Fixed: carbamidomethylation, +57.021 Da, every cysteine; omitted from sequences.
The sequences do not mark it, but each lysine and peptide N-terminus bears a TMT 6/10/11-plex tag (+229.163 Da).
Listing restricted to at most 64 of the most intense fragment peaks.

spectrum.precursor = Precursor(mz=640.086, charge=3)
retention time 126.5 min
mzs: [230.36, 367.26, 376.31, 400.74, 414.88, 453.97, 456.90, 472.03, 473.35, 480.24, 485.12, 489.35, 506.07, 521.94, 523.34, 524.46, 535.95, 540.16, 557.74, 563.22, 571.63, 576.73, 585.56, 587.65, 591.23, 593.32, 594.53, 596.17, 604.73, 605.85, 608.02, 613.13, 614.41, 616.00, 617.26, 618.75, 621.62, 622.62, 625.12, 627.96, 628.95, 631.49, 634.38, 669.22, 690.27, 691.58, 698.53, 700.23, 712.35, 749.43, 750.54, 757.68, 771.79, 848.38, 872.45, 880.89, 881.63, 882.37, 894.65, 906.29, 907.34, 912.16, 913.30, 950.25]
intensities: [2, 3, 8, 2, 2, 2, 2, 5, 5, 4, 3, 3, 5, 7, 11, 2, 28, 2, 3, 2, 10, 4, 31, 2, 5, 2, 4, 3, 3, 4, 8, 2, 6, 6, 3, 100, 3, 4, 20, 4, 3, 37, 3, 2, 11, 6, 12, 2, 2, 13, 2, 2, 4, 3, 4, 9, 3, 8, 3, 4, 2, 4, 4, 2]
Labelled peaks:
376.31: y1
523.34: y2
749.43: y4
535.95: b5 2+
585.56: b6 2+
698.53: b8 2+
690.27: b8-NH3 2+
524.46: y2 M+1
750.54: y4 M+1
Leading candidate: KLQNQVLLFK
P(correct): 0.99
Modified residues: only the fixed ones; Molecular formula: C82[13C]12H159N18[15N]3O20; Backbone bonds with an ion: 4 of 9; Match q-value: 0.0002; Organism: Homo sapiens

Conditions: The analysed material came from Homo sapiens. Conditions of this sample: run type: fraction series; material: hiPSC-derived pancreatic endocrine cells and adult pancreatic islets (mixed in TMT pool); extract: basic pH reversed-phase peptide fraction. Proteins were proteolysed with trypsin. The peptide ions were fragmented by CID; the mass spectrometer was Orbitrap Fusion. The fragment scans are low resolution (about ±0.5 m/z).